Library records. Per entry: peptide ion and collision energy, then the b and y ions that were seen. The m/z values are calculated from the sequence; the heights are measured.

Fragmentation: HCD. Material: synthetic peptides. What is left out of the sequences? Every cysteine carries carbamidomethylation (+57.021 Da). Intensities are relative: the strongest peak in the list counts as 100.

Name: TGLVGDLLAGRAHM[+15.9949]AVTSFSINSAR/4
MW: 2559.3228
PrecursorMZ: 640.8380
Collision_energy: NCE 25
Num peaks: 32
159.0764 37 b2
175.1190 17 y1
272.1605 69 b3
280.6612 11 y5++
324.1772 8 y6++
333.1881 17 y3
371.2289 19 b4
447.2310 92 y4
526.9522 9 b16+++
541.2855 10 y10++
555.2826 13 y15+++
560.3151 37 y5
635.6635 46 y18+++
647.3471 66 y6
673.3582 19 y19+++
704.8719 11 b14++
705.3736 14 b21+++
730.7076 100 y21+++
740.3904 29 b15++
763.7305 85 y22+++
772.3986 18 b23+++
789.9247 19 b16++
794.4155 24 y7
801.4252 27 y23+++
820.4323 46 y24+++
840.4485 22 b17++
860.9310 15 y16++
881.4476 25 y8
883.9645 25 b18++
896.4496 18 y17++
982.4952 36 y9
1001.0148 21 b20++

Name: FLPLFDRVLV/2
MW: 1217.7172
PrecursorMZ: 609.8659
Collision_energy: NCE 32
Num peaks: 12
118.0863 4 y1
231.1703 4 y2
261.1598 11 b2
358.2125 4 b3
479.7896 73 y8++
486.3398 7 y4
601.3668 12 y5
748.4352 90 y6
861.5193 39 y7
889.4930 3 b7
958.5720 100 y8
988.5615 4 b8

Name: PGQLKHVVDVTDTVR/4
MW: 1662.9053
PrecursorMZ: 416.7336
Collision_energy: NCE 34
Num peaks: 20
155.0815 12 b2
175.1190 56 y1
188.1212 3 y3++
274.1874 21 y2
283.1401 22 b3
325.5188 15 b9+++
331.1927 12 b6++
375.2350 58 y3
380.7269 26 b7++
396.2242 8 b4
430.2610 10 b8++
487.7745 73 b9++
490.2620 100 y4
524.3191 8 b5
537.3087 15 b10++
591.3097 32 y5
661.3780 6 b6
760.4464 5 b7
859.5148 3 b8
974.5418 3 b9